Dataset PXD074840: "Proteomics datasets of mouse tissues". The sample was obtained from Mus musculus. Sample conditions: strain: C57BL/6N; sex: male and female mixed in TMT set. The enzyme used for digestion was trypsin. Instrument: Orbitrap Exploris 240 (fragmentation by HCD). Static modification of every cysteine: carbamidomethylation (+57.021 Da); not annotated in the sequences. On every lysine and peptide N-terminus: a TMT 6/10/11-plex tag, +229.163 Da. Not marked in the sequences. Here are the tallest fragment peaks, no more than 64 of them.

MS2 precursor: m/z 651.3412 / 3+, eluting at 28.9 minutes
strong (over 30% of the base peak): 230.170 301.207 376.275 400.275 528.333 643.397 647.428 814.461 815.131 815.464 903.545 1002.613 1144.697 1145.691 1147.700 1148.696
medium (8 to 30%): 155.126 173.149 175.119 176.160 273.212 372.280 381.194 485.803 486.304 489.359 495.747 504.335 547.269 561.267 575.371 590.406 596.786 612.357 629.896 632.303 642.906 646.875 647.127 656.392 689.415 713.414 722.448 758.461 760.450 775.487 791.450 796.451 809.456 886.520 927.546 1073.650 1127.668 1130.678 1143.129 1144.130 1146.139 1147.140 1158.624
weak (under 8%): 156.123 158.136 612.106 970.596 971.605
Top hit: REMDQTMAANAQK
Match confidence: probable
Runners-up: none
PTMs: only the fixed ones
Formula: C74[13C]8H140N22[15N]2O26S2
Calculated monoisotopic mass: 1951.0021 Da
Mass error: -0.2 ppm
Explained intensity: 20%
Backbone bonds with an ion: 8 of 12
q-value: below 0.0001
Protein's organism: Mus musculus
Order taken from the database: R1-D4, Q5-T6
Fragment ions:
ion	m/z
y1 +K	376.275
y2 +Q	504.335
y3 +A	575.371
y4 +N	689.415
y5 +A	760.450
b4 2+	381.194
b6 2+ +QT	495.747
b7 2+ +M	561.267
b8 2+ +A	596.786
b9 2+ +A	632.303
y6-NH3	814.461
tag ion	230.170
Probably mixed in: AVQQGTIK (2+), giving b2 400.275, y2 489.359, b3 528.333, y3 590.406, y4 647.428, b4 656.392, b5 713.414, y5 775.487, y6 903.545, b7 927.546, y7 1002.613